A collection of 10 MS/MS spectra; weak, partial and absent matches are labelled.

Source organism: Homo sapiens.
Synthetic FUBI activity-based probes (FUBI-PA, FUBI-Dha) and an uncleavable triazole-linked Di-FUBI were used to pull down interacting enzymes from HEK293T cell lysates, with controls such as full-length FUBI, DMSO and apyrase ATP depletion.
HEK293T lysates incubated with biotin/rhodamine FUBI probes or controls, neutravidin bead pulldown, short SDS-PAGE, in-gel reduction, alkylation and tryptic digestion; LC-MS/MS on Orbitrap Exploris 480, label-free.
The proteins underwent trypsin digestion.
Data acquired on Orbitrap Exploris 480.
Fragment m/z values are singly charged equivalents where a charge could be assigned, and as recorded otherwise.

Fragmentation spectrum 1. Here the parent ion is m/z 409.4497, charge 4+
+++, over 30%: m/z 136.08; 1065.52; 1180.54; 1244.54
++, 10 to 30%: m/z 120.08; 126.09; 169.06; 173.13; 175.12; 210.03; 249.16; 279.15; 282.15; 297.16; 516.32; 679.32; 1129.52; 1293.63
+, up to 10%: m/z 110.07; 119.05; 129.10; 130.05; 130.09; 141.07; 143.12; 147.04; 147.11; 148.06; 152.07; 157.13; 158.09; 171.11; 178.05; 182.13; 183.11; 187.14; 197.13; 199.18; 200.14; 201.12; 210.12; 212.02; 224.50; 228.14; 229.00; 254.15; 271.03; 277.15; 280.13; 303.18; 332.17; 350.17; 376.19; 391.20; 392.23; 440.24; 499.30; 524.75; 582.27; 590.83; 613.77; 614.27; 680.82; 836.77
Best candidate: YLLDGM(ox)RAEEHQR selected as M+1
Chance of being right: 99%
Close rivals: n/a
Chemical formula: C68H108N22O23S | Calculated mass: 1632.7678 Da | Explained intensity: 54% | Cleavages seen: 6 of 12 | Source protein: Ubiquitin carboxyl-terminal hydrolase 16 (USP16, Q9Y5T5)
Peak labels: 136.08 = immonium Y; 1180.54 = y10-CH4SO; 1065.52 = y9-CH4SO; 1244.54 = y10; 1293.63 = y11-CH4SO; 249.16 = a2; 1129.52 = y9; 175.12 = y1; 679.32 = y11^2; 110.07 = immonium H; 440.24 = y3; 158.09 = y1-NH3; 303.18 = y2; 614.27 = y10-NH3^2; 277.15 = b2; 613.77 = y10-H2O^2

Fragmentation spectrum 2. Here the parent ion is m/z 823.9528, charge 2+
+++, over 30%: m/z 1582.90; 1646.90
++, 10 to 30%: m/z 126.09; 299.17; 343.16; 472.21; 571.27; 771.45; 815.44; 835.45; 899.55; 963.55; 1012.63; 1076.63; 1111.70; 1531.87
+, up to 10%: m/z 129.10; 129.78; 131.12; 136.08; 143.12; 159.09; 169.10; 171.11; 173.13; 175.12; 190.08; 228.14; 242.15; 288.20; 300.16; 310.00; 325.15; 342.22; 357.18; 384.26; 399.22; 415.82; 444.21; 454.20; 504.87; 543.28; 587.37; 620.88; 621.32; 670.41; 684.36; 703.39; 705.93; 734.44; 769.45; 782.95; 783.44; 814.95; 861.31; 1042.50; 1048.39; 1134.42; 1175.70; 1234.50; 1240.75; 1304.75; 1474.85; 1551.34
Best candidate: (carb)-NGKEVLKTM(ox)WLLR
Chance of being right: 45%
Close rivals: NGK(carb)EVLKTM(ox)WLLR (confidence 40%)
Source protein: Avidin (AVD, P02701)
Peak labels for the leading candidate: 1012.63 = y8-CH4SO; 1076.63 = y8; 899.55 = y7-CH4SO; 963.55 = y7; 771.45 = y6-CH4SO; 472.21 = b4; 835.45 = y6; 571.27 = b5; 1111.70 = y9-CH4SO; 815.44 = p-NH3^2; 175.12 = y1; 1175.70 = y9; 1304.75 = y10; 1240.75 = y10-CH4SO; 454.20 = b4-H2O; 814.95 = p-H2O^2; 670.41 = y5-CH4SO; 288.20 = y2; 684.36 = b6; 159.09 = immonium W; 587.37 = y4; 384.26 = y3-NH3

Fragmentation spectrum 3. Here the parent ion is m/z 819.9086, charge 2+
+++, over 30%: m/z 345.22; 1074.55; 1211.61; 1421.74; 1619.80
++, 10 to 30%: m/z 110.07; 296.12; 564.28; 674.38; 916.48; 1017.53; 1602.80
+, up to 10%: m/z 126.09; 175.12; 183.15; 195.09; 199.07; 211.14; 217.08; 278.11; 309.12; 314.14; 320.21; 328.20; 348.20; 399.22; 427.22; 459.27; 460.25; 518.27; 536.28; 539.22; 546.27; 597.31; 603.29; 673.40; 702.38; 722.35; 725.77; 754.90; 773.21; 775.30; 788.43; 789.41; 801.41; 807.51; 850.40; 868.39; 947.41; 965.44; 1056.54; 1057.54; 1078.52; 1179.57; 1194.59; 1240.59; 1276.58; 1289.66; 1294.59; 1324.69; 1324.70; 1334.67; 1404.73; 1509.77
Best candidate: no confident match

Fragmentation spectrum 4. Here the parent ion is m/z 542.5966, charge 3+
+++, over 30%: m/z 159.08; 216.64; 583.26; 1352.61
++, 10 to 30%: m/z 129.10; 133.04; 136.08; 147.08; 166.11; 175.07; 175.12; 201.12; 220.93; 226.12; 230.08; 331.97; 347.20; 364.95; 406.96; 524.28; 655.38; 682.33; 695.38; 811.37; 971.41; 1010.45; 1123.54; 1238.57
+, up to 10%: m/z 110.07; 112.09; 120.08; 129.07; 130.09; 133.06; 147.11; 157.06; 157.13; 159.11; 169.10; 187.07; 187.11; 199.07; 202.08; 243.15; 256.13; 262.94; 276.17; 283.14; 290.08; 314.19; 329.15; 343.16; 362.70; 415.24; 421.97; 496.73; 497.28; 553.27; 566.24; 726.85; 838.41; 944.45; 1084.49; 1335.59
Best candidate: DANKLLC(cam)EVC(triox)TRR
Chance of being right: 90%
Close rivals: n/a
Chemical formula: C63H112N22O24S2 | Calculated mass: 1624.7661 Da | Explained intensity: 42% | Cleavages seen: 9 of 12 | Source protein: Ubiquitin carboxyl-terminal hydrolase 16 (USP16, Q9Y5T5)
Peak labels: 583.26 = y4; 216.64 = y3^2; 159.08 = a2; 682.33 = y5; 175.12 = y1; 166.11 = y2^2; 133.04 = immonium C(cam); 811.37 = y6; 524.28 = b5-H2O; 971.41 = y7; 655.38 = b6; 314.19 = y2-NH3; 187.07 = b2; 566.24 = y4-NH3; 415.24 = y3-NH3; 944.45 = b8; 1084.49 = y8; 112.09 = immonium R-NH3

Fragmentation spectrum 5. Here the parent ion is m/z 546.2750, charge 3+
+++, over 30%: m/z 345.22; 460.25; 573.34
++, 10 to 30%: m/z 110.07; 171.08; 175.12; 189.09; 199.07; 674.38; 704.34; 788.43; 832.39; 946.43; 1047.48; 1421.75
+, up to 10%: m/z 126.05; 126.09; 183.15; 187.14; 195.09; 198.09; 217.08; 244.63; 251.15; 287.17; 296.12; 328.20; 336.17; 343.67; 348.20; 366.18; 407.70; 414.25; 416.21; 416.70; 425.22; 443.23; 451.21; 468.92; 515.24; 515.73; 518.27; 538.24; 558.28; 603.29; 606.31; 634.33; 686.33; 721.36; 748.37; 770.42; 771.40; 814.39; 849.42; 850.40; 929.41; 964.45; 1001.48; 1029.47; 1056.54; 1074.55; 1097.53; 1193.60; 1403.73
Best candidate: not identified

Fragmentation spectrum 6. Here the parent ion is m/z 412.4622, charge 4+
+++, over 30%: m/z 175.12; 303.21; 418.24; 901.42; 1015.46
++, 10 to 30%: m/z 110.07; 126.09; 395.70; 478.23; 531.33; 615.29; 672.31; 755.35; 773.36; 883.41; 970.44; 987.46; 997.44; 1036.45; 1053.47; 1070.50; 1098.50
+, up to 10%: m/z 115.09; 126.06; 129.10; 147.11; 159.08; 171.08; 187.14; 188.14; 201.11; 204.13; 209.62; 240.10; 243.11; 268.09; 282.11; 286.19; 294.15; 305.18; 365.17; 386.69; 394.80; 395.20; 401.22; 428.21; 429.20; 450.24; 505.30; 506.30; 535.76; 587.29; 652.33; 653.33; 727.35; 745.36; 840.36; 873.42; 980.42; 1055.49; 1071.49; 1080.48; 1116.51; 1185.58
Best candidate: FTVEAHSNETIGSVR
Chance of being right: 30%
Close rivals: n/a
Peak labels: 418.24 = y4; 1015.46 = b9; 175.12 = y1; 615.29 = b11^2; 1098.50 = b10-H2O; 110.07 = immonium H; 531.33 = y5; 997.44 = b9-H2O; 1116.51 = b10; 386.69 = b7^2; 401.22 = y4-NH3; 209.62 = y4^2; 201.11 = y4-NH3^2

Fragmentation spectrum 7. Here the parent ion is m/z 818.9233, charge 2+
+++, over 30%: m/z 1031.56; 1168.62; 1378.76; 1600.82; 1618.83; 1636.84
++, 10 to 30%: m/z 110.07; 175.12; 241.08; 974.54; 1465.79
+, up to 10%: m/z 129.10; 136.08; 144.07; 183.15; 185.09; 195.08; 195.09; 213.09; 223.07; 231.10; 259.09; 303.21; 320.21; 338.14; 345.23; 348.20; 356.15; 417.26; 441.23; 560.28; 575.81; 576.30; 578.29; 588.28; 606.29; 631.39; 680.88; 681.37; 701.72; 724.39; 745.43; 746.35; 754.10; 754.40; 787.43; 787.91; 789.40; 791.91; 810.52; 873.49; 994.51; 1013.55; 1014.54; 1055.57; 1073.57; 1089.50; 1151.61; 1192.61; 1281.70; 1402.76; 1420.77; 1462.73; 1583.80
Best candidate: (ac)-ESPLHGTQNTINKR
Chance of being right: 85%
Close rivals: n/a
Chemical formula: C68H113N23O24 | Calculated mass: 1635.8329 Da | Explained intensity: 66% | Cleavages seen: 12 of 13 | Source protein: Avidin (AVD, P02701)
Peak labels: 1168.62 = y10; 1031.56 = y9; 1636.84 = p; 1378.76 = y12; 110.07 = immonium H; 175.12 = y1; 1465.79 = y13; 241.08 = b2-H2O; 974.54 = y8; 1281.70 = y11; 338.14 = b3-H2O; 873.49 = y7; 606.29 = b5; 681.37 = y12-NH3^2; 575.81 = y10-H2O^2; 680.88 = y12-H2O^2; 348.20 = int PLH; 417.26 = y3; 745.43 = y6; 578.29 = a5; 259.09 = b2; 195.09 = int HG; 303.21 = y2; 588.28 = b5-H2O; 1014.54 = y9-NH3; 631.39 = y5; 231.10 = a2; 576.30 = y10-NH3^2; 1013.55 = y9-H2O; 724.39 = y13-H2O^2; 356.15 = b3; 185.09 = int SP; 746.35 = b7-H2O; 144.07 = a1; 1462.73 = b13; 1089.50 = b10-H2O

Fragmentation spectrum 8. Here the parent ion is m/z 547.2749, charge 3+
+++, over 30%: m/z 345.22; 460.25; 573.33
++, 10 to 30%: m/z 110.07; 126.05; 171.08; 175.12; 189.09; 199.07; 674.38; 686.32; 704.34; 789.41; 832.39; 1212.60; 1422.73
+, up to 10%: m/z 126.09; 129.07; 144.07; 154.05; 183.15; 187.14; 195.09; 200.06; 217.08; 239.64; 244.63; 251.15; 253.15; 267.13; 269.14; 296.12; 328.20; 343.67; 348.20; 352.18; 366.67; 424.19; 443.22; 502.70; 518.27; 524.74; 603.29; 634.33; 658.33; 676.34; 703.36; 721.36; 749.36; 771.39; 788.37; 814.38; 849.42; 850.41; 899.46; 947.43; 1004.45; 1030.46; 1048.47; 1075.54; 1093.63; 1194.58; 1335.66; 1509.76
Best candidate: (ac)-VDGHKDIQM(ox)PDGIR selected as M+1
Chance of being right: 30%
Close rivals: VDGHK(ac)DIQM(ox)PDGIR selected as M+1 (confidence 10%)
Peak labels for the leading candidate: 345.22 = y3; 460.25 = y4; 110.07 = immonium H; 704.34 = y6; 832.39 = y7; 175.12 = y1; 686.32 = y6-H2O; 749.36 = y13^2; 195.09 = int GH; 328.20 = y3-NH3; 443.22 = y4-NH3; 343.67 = y6-H2O^2; 296.12 = b3-H2O

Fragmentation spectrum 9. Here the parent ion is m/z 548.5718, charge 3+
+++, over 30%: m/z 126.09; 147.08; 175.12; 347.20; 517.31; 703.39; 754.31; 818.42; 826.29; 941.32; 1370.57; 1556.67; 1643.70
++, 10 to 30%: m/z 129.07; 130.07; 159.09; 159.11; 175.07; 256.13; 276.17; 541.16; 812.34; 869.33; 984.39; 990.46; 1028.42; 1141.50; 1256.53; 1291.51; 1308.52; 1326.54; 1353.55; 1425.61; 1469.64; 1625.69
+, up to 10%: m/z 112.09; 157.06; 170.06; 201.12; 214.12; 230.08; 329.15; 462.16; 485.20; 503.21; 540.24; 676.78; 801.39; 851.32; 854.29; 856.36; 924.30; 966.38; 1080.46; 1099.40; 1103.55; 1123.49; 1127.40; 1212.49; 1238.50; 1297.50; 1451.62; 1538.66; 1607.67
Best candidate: no confident match

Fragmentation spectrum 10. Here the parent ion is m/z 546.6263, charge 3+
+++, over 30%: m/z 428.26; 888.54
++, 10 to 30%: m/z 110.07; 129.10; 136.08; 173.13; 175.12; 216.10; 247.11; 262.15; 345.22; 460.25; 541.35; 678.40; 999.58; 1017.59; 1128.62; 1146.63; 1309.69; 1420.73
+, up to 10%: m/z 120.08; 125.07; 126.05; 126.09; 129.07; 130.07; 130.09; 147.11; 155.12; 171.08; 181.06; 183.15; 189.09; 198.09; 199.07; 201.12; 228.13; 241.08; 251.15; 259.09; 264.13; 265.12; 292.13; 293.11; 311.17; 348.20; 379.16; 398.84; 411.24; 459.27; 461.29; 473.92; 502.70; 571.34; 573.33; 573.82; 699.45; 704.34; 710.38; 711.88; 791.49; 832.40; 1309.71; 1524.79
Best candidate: LSQYQ(deam)EPLHLPGVR
Chance of being right: 98%
Close rivals: n/a
Chemical formula: C74H116N20O22 | Calculated mass: 1636.8573 Da | Explained intensity: 73% | Cleavages seen: 11 of 13 | Source protein: Propionyl-CoA carboxylase alpha chain, mitochondrial (PCCA, P05165)
Peak labels: 888.54 = y8; 428.26 = y4; 110.07 = immonium H; 678.40 = y6; 541.35 = y5; 1309.69 = y11; 1017.59 = y9; 136.08 = immonium Y; 173.13 = a2; 1420.73 = y12-NH3; 216.10 = int SQ; 175.12 = y1; 999.58 = y9-H2O; 1128.62 = y10-H2O; 1146.63 = y10; 1524.79 = y13; 293.11 = int YQ(deam); 201.12 = b2; 791.49 = y7; 461.29 = int PLHL; 710.38 = y12-H2O^2; 265.12 = int YQ(deam)-CO; 311.17 = b3-H2O; 251.15 = int LH; 379.16 = int SQY; 411.24 = y4-NH3; 573.82 = y10^2; 292.13 = int QY; 259.09 = int Q(deam)E; 198.09 = int SQ-H2O; 348.20 = int PLH; 241.08 = int Q(deam)E-H2O; 264.13 = int QY-CO